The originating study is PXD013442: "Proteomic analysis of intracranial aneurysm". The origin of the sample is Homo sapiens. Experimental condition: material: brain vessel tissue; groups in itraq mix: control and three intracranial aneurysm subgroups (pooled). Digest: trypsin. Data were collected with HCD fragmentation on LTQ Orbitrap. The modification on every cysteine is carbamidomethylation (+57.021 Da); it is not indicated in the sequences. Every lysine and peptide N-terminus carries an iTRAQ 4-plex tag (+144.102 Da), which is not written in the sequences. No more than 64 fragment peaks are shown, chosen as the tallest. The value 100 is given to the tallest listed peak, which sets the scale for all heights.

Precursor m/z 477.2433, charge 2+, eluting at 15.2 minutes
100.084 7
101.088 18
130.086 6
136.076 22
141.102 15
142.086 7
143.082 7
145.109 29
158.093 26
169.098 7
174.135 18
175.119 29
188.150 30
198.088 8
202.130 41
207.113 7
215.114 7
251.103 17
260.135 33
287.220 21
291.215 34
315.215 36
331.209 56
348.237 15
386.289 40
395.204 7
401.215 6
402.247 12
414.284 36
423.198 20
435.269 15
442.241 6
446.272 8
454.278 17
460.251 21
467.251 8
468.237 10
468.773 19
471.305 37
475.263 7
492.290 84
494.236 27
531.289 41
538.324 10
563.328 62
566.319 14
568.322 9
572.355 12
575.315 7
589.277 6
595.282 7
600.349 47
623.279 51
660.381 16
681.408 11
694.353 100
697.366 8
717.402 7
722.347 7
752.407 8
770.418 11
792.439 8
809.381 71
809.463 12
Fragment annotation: 136.076 (imm(Y)) | 145.109 (cleaved tag) | 158.093 (y1-NH3) | 175.119 (y1) | 215.114 (y2-NH3) | 260.135 (b1) | 331.209 (y3) | 395.204 (a2) | 423.198 (b2) | 442.241 (y4-H2O) | 460.251 (y4) | 468.237 (precursor-H2O²⁺) | 494.236 (b3) | 531.289 (y5) | 595.282 (a4) | 623.279 (b4) | 694.353 (y6) | 722.347 (b5)
Leading candidate: DYAEVGR, probability 0.99
Molecular formula: C38[13C]3H64N11[15N]O14; Error: -1.6 ppm; Species: Homo sapiens